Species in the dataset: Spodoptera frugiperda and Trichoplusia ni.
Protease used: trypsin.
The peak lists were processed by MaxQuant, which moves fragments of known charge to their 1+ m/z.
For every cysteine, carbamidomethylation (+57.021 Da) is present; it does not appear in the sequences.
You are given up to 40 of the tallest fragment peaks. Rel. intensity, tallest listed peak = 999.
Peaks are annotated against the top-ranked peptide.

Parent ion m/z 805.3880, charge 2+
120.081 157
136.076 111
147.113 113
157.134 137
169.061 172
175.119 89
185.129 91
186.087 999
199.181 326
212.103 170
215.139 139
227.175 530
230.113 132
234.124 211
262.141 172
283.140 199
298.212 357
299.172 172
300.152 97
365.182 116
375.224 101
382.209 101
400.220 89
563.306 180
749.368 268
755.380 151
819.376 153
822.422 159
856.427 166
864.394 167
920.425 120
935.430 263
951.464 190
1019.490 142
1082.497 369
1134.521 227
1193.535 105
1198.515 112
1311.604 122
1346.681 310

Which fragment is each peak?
{"b2": 186.087, "y10": 1082.497, "y7": 749.368, "y9": 935.430, "y5": 563.306, "b3": 299.172, "b2-NH3": 169.061, "y2": 262.141, "int(TQ-H2O)": 212.103, "y8": 864.394, "imm(F)": 120.081, "int(LT)": 215.139, "int(TQ)": 230.113, "y12": 1311.604, "y1": 147.113, "y11-NH3": 1193.535, "y3": 375.224, "b4-H2O": 382.209, "b4": 400.220}

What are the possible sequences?
ANLTQFADGESTLDK
Posterior probability: 90%
Close rivals: ANLTQFADGESTIDK (10%)
Mass alone cannot separate the I and L versions.

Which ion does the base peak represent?
m/z 186.087 = b2; the first 2 residues (AN), charge 1+.

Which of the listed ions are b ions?
b2, b3 and b4.

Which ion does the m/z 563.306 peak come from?
The peak at m/z 563.306 is the ion y5, which here means the last 5 residues (STLDK), charge 1+.

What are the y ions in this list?
y1, y2, y3, y5, y7, y8, y9, y10 and y12.